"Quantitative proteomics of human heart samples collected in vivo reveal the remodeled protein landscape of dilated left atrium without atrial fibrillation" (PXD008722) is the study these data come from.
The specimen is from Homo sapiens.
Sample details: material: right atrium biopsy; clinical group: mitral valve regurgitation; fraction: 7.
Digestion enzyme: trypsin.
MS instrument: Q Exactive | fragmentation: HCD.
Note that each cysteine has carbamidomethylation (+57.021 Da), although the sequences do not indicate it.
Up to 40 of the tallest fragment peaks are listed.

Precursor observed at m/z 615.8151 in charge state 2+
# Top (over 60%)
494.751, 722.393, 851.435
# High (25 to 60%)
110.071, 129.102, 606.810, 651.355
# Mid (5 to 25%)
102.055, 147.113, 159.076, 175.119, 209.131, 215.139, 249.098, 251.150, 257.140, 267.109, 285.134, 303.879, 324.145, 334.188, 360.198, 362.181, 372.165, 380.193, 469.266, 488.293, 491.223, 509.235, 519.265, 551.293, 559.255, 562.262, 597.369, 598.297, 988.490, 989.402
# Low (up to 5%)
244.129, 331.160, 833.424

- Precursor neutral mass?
  Evaluating 2 × (m/z − 1.00728) gives 1229.616 Da.

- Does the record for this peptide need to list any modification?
  No, nothing to report.

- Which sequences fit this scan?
  - ELHEAYKNAR (0.99)

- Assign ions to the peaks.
  a1 (102.055) | immonium H (110.071) | y1 (175.119) | a2 (215.139) | internal HE-18 (249.098) | internal LH (251.150) | internal HE (267.109) | y3 (360.198) | b3-18 (362.181) | b3 (380.193) | y4 (488.293) | b4-18 (491.223) | y8^2 (494.751) | b4 (509.235) | y9^2 (551.293) | b5-18 (562.262) | p-18^2 (606.810) | y5 (651.355) | y6 (722.393) | y7-18 (833.424) | y7 (851.435) | y8 (988.490)